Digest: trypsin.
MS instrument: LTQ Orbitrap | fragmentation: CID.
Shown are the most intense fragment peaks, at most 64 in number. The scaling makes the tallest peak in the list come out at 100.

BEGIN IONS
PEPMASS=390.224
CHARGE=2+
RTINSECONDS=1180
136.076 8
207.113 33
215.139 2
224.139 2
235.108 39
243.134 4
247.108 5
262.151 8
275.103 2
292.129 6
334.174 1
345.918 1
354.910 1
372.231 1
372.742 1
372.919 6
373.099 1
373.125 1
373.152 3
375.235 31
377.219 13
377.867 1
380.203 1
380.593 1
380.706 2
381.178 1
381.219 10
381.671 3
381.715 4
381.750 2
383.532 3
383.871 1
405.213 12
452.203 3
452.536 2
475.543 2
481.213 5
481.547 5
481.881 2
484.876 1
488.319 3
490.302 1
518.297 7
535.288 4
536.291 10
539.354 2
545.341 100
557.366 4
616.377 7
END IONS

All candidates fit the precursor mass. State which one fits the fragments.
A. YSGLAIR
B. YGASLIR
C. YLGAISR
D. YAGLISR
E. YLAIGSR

Result: D, YAGLISR. Matched fragment ions of the b and y series: 1 for A, 3 for B, 6 for C, 9 for D and 3 for E.

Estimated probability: 99%
Peak labels:
136.076 imm(Y)
207.113 a_2
235.108 b_2
262.151 y_2
292.129 b_3
375.235 y_3
377.219 a_4
381.219 precursor-H2O^2+
381.715 precursor-NH3^2+
405.213 b_4
488.319 y_4
490.302 a_5
518.297 b_5
545.341 y_5
616.377 y_6